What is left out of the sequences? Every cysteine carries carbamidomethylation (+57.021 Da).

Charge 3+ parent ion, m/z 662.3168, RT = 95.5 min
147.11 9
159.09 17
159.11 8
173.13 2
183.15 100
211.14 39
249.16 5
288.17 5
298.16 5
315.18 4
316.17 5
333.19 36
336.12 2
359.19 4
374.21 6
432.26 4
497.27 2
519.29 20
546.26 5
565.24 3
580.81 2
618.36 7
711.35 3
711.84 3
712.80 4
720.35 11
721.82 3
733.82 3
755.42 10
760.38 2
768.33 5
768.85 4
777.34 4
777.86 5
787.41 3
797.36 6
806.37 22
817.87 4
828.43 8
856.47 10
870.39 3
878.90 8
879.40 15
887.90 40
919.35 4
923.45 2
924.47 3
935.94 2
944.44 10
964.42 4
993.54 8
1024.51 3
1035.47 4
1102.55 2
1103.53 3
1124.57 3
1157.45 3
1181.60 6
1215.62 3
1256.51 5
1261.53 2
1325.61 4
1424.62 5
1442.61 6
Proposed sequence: PLYGDNGSGMHTHVSVWK
Match confidence: firm
Modified residues: none | Elemental formula: C88H129N25O26S | Mass error: +1.2 ppm | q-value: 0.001 | Taxon: Helicobacter pylori | Precursor neutral mass: 1983.929 Da
Fragment matches: y(1) = 147.11, Imm-W = 159.09, a(2) = 183.15, b(2) = 211.14, y(2)-H2O = 315.18, y(2)-NH3 = 316.17, y(2) = 333.19, internal YGD = 336.12, b(3) = 374.21, y(3) = 432.26, y(8)^2 = 497.27, y(4) = 519.29, b(5) = 546.26, b(11)^2 = 565.24, y(5) = 618.36, y(13)-H2O^2 = 711.35, y(13)-NH3^2 = 711.84, y(13)^2 = 720.35, b(14)^2 = 733.82, y(6) = 755.42, y(14)-H2O^2 = 768.85, b(15)^2 = 777.34, y(14)^2 = 777.86, y(15)-H2O^2 = 797.36, y(15)^2 = 806.37, b(16)-H2O^2 = 817.87, y(7) = 856.47, y(16)-H2O^2 = 878.90, y(16)-NH3^2 = 879.40, y(16)^2 = 887.90, y(17)-NH3^2 = 935.94, y(17)^2 = 944.44, y(8) = 993.54, y(9) = 1124.57, y(10) = 1181.60

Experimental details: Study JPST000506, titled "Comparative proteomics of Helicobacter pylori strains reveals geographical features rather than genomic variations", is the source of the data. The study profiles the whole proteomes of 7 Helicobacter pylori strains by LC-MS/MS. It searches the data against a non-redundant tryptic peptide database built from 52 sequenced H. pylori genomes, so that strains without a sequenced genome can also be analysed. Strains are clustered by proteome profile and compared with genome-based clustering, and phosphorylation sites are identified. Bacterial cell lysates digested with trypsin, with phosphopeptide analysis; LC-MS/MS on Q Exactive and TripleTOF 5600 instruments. Conditions of this sample: organism: Helicobacter pylori. Proteins were proteolysed with trypsin.